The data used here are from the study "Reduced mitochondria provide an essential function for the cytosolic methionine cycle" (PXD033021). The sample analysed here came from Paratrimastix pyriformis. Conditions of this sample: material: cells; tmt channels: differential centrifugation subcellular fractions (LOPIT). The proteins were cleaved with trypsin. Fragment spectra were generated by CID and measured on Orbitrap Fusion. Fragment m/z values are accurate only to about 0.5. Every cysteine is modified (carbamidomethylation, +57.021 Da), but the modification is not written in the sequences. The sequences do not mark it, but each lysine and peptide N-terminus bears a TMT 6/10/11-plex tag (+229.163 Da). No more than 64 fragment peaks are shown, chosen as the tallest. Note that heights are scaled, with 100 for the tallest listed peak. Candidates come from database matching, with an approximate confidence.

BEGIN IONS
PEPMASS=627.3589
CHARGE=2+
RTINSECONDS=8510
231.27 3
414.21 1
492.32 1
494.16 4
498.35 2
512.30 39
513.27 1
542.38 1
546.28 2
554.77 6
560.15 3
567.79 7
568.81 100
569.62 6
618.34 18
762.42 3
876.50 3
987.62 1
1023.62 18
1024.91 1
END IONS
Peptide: LAQGYNFIV
Conf.: almost certain
Modifications: only the fixed ones
Elemental formula: C57[13C]4H93N12[15N]O15
Calculated mass: 1252.7019 Da
Intensity explained: 21%
Cleavages seen: 4 of 8
From protein: Nodal modulator 3 (PAPYR_3891, A0ABQ8UQM5)
Neutral mass: 1252.703 Da
Order not fixed by the main ion series: L1-Q3, G4-Y5, I8-V9
Assignments:
- 231.27: y2
- 492.32: y4
- 542.38: b3
- 618.34: precursor-18^2+
- 762.42: b5
- 876.50: b6
- 1023.62: b7